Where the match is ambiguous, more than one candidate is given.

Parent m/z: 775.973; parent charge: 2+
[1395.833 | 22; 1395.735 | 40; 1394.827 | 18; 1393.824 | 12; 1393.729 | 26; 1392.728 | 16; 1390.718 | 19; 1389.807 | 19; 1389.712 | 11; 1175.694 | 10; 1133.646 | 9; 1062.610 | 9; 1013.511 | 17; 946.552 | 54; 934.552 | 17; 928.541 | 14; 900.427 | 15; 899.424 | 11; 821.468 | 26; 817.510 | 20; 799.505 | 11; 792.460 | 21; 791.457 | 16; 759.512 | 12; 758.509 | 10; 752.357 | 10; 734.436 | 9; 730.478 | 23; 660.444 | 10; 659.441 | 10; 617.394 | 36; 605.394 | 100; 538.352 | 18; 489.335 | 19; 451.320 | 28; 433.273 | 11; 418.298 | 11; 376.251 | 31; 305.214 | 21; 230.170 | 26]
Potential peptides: {"(tmtpro)-ALQLSEPGK(tmtpro)": "firm, 99%"}
Calculated mass: 1549.9325 Da
Cleavages seen: 7 of 8
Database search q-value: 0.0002
Source protein: Transmembrane protein 126A (TMEM126A, Q9H061)
Protein's organism: Homo sapiens
Neutral mass: 1549.931 Da
Assignments: cleaved tag (305.214) | b1 (376.251) | y1 (451.320) | b2 (489.335) | y3 (605.394) | b3 (617.394) | b4 (730.478) | y4 (734.436) | b5-H2O (799.505) | b5 (817.510) | y5 (821.468) | b6-H2O (928.541) | y6 (934.552) | b6 (946.552) | y7 (1062.610) | y8 (1175.694)

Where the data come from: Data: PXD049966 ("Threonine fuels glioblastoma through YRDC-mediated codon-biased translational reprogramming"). Sample: Homo sapiens. Recorded for this sample: strain: GSC456; material: glioblastoma stem cells; health: glioblastoma; fraction: 04. Proteolysis: trypsin. The peptide ions were fragmented by HCD; the mass spectrometer was Orbitrap Fusion Lumos.